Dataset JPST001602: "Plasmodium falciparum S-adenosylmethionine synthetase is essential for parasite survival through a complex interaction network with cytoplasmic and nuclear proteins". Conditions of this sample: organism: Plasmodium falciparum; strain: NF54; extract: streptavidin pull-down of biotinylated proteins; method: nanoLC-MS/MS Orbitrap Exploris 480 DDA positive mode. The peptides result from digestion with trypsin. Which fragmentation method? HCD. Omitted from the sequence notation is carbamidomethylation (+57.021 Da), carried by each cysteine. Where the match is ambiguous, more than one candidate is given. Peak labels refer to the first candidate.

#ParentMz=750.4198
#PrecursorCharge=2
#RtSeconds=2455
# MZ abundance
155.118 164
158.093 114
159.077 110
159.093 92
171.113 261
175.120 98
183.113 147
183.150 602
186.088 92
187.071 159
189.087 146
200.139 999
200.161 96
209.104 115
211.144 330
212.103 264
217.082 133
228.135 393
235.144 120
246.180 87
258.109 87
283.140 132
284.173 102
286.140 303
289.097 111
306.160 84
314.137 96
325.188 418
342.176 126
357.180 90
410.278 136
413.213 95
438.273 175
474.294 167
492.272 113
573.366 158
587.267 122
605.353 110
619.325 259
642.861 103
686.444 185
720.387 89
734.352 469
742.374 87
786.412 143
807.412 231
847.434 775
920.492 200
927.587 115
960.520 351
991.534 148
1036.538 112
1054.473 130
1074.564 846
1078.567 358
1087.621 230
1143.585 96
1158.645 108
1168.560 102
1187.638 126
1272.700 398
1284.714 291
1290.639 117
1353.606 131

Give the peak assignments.
200.139 → a2
228.135 → b2
246.180 → y2
342.176 → b3
413.213 → b4
474.294 → y4
573.366 → y5
686.444 → y6
927.587 → y8
1087.621 → y9
1158.645 → y10
1272.700 → y11

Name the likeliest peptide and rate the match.
NINACQIIVDIVK [very strong]
Probably co-isolated: VADALTNAVAHVDDMPNALSALSDLHAHK, charge 4, m/z 749.88; its peaks: b2 171.113, y2 284.173, b3 286.140, b4 357.180, y5 605.353, y7 807.412, y8 920.492, y9 991.534, y10 1078.567